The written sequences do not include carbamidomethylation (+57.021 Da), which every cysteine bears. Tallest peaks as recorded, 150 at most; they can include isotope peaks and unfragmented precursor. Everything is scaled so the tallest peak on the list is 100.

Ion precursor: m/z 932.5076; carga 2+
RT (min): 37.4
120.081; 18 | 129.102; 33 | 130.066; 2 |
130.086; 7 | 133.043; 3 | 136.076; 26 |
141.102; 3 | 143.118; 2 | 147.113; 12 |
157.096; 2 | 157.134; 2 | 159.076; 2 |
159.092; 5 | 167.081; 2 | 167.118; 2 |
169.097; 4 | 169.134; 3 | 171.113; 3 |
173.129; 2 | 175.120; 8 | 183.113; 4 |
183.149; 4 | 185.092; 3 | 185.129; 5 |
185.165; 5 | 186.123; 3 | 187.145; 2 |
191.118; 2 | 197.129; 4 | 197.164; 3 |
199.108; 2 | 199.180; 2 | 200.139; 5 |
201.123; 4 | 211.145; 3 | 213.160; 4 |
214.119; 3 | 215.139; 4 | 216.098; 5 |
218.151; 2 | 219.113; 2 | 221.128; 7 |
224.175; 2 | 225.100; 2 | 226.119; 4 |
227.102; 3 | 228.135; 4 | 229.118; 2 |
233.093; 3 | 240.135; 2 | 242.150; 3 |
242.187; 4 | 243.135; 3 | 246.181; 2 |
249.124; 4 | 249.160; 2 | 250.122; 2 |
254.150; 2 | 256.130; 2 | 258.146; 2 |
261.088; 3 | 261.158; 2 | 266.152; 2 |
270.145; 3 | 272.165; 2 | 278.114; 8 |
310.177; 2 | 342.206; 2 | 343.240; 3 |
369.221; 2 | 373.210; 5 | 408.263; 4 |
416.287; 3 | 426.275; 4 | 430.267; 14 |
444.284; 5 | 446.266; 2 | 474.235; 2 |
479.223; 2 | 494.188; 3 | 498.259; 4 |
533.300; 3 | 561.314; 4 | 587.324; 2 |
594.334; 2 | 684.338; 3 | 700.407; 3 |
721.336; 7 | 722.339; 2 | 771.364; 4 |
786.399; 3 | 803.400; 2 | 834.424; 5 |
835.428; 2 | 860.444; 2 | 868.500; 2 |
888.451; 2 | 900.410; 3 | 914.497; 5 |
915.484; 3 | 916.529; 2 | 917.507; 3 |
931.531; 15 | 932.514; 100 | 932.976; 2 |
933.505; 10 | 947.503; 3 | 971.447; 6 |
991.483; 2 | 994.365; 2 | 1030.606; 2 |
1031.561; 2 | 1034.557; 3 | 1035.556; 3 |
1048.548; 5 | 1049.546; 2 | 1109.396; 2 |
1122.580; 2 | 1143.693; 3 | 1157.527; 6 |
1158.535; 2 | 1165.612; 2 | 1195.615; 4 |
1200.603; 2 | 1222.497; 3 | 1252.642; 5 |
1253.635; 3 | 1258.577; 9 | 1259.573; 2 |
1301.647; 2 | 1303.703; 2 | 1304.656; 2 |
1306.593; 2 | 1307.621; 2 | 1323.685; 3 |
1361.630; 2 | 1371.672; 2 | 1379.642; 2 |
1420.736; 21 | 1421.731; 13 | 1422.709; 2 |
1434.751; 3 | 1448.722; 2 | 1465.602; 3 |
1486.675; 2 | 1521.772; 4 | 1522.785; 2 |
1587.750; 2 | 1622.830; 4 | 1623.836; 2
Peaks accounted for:
147.11: y1
246.18: y2
430.27: y4
561.31: y5
721.34: y6
834.42: y7
947.50: y8
1048.55: y9
1195.62: y10
1252.64: y11
1323.69: y12
1420.74: y13
1521.77: y14
1622.83: y15
242.19: b2
343.24: b3
444.28: b4
917.51: b9
1030.61: b10
1143.69: b11
1303.70: b12
1434.75: b13
129.10: y1-H2O
130.09: y1-NH3
803.40: y15-NH3++
224.18: b2-H2O
426.28: b4-H2O
416.29: a4
932.51: prec++
226.12: internal PAG
270.15: internal TPA
474.24: internal PAGFT
587.32: internal PAGFTL
120.08: immonium F
133.04: immonium C(cam)
722.34: y6 13C
835.43: y7 13C
1049.55: y9 13C
1253.64: y11 13C
1421.73: y13 13C
1522.79: y14 13C
1623.84: y15 13C
Leading candidate: KLTTPAGFTLICMPSVK
How sure: 0.99
Chemical formula: C84H142N20O23S2 | Monoisotopic mass: 1862.9998 Da | Precursor mass error: +0.4 ppm | Cleavages seen: 14 of 16 | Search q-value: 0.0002 | Stretches of unproven order: K1-L2, P14-S15
Likely co-fragmented peptide: YNTDITWAESWSTYK, charge 2, m/z 932.92; its peaks: b2 278.11, y2 310.18, b4 494.19, y4 498.26, y5 684.34, y6 771.36, y7 900.41, y8 971.45, y9 1157.53, y10 1258.58

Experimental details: Digestion of the proteins employed trypsin. The fragmentation method was HCD, and the measurements were made on Q Exactive HF.